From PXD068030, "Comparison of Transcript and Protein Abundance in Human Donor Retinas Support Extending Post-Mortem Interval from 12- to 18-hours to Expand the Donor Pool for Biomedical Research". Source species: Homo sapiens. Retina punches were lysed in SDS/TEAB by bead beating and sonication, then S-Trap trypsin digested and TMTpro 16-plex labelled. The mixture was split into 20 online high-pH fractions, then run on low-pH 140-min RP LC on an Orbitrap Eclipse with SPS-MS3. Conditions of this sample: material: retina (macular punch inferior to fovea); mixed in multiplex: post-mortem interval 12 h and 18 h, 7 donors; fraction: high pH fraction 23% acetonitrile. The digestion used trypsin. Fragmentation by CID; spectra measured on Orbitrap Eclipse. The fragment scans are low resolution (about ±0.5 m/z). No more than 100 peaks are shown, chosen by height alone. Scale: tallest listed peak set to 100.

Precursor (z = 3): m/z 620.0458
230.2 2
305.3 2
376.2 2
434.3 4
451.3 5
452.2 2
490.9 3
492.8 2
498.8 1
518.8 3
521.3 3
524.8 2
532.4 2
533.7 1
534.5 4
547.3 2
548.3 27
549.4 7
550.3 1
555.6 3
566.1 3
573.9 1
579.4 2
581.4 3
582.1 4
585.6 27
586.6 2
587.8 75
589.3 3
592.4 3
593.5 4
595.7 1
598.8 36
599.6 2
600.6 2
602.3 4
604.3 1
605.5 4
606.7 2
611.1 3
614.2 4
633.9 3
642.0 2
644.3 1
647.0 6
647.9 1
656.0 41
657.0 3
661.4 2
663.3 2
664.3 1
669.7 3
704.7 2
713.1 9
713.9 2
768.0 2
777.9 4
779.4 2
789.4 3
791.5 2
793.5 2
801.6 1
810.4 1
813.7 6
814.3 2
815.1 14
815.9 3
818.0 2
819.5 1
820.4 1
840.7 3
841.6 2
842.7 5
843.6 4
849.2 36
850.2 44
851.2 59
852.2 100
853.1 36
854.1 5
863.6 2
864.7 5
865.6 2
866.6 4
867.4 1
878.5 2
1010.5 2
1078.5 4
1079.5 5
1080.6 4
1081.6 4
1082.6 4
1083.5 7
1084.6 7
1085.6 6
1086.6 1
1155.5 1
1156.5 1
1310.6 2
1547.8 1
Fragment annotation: y1 at 451.3 | y2 at 548.3 | y3²⁺ at 490.9 | y4²⁺ at 534.5 | y5²⁺ at 598.8 | y6²⁺ at 633.9 | y7²⁺ at 669.7 | y8²⁺ at 713.1 | b2 at 521.3 | b3 at 592.4 | b4 at 663.3 | b6 at 878.5 | b7²⁺ at 656.0 | precursor-H2O³⁺ at 614.2 | y2 iso1 at 549.4
Best match: (tmtpro)-ESAAQSK(tmtpro)PK(tmtpro)
How sure: 99%
Not ruled out: none close
Mods: a TMTpro tag on the N-terminus, a TMTpro tag on K7 and a TMTpro tag on K9; Elemental formula: C63[13C]21H143N15[15N]6O24; Theoretical neutral mass: 1857.1141 Da; Error: +0.8 ppm; Share of listed intensity explained: 20%; Bonds covered: 8 of 8; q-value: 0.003; Observed mass: 1857.116 Da; Residues the ladder does not order: none